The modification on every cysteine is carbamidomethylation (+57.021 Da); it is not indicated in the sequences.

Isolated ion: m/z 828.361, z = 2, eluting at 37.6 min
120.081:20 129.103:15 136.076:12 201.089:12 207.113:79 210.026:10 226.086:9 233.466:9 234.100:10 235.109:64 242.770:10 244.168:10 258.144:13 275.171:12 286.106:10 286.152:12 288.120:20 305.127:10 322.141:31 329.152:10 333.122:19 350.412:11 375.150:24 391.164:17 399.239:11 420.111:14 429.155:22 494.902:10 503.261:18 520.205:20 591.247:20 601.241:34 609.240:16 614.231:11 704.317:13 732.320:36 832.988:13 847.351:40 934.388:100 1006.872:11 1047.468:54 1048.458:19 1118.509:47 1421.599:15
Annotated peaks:
934.388  y8
207.113  a2
235.109  b2
1047.468  y9
1118.509  y10
847.351  y7
732.320  y6
322.141  b3
375.150  int. SSEA
520.205  b5-18
591.247  b6-18
288.120  int. SEA
120.081  immonium F
503.261  y4
391.164  b4-18
609.240  b6
1421.599  y13
129.103  y1-18
258.144  y2-17
704.317  b7-18
275.171  y2
Candidates, best first: {"SFSSEALSDNDNNQK": "99%"}
PTMs: none
Calculated monoisotopic mass: 1654.7071 Da
Share of listed intensity explained: 69%
Measured neutral mass: 1654.707 Da

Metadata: Material from Marchantia polymorpha was analysed. Enzymatic digestion was performed using trypsin. Instrument = Q Exactive; fragmentation = HCD.